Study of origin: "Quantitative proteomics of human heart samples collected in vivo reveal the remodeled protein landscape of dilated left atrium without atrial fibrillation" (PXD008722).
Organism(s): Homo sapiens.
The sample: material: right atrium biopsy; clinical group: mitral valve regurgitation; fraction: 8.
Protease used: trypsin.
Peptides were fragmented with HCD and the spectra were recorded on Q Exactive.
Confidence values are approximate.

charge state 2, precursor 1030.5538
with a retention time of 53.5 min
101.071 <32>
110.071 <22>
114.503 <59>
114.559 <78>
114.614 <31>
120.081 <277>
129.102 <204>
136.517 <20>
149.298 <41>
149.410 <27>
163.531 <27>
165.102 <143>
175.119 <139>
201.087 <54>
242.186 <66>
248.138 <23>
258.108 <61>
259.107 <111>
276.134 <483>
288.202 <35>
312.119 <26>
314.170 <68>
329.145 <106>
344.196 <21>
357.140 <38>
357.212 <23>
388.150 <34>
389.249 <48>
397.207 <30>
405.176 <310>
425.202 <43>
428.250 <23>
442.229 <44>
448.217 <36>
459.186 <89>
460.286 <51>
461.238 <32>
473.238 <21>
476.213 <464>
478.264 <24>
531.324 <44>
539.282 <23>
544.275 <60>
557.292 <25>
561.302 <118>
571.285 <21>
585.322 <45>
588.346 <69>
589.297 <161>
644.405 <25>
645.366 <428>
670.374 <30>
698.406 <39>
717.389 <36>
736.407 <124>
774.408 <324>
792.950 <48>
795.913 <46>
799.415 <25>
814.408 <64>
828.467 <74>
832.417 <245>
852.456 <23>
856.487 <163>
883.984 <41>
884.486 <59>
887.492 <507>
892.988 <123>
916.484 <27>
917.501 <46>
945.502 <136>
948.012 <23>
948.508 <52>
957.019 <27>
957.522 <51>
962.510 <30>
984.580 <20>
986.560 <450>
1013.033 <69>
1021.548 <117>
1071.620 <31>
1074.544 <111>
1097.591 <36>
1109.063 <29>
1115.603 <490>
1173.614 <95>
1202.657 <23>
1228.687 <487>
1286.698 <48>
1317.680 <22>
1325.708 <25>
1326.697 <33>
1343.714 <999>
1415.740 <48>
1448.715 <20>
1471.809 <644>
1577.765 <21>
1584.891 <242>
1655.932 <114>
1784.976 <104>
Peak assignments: 175.119 is y1; 288.202 is y2; 389.249 is y3; 460.286 is y4; 531.324 is y5; 588.346 is y6; 645.366 is y7; 774.408 is y8; 887.492 is y9; 986.560 is y10; 1115.603 is y11; 1228.687 is y12; 1343.714 is y13; 1471.809 is y14; 736.407 is y14^2+; 1584.891 is y15; 792.950 is y15^2+; 1655.932 is y16; 828.467 is y16^2+; 1784.976 is y17; 892.988 is y17^2+; 957.019 is y18^2+; 276.134 is b2; 405.176 is b3; 476.213 is b4; 589.297 is b5; 717.389 is b6; 832.417 is b7; 945.502 is b8; 1074.544 is b9; 1173.614 is b10; 1286.698 is b11; 1415.740 is b12; 1097.591 is y11-H2O; 1325.708 is y13-H2O; 1326.697 is y13-NH3; 883.984 is y17-H2O^2+; 948.012 is y18-H2O^2+; 948.508 is y18-NH3^2+; 259.107 is b2-NH3; 388.150 is b3-NH3; 459.186 is b4-NH3; 571.285 is b5-H2O; 814.408 is b7-H2O; 248.138 is a2; 448.217 is a4; 561.302 is a5; 917.501 is a8; 1021.548 is parent-H2O^2+; 201.087 is int. EA; 242.186 is int. LK; 258.108 is int. QE; 314.170 is int. EAL; 329.145 is int. QEA; 357.212 is int. LKD; 428.250 is int. ALKD; 442.229 is int. QEAL; 101.071 is imm Q; 120.081 is imm F; 884.486 is y17-H2O^2+ M+1; 957.522 is y18^2+ M+1
Putative peptide: FQEALKDLEVLEGGAATLR - high, 99%
Modifications: none | Calculated mass: 2059.0950 Da | Bonds covered: 18 of 18 | Source protein: Obscurin (OBSCN, Q5VST9) | Protein positions: 3187-3205 | Taxon: Homo sapiens
Probably mixed in: KVHEEEIRELQAQLQEQQVQVEMDMSKPDLTAALR/4 at m/z 1030.78, with 644.405 is y6; 856.487 is y8; 984.580 is y9; 1071.620 is y10; 1202.657 is y11; 1317.680 is y12; 1448.715 is y13; 1577.765 is y14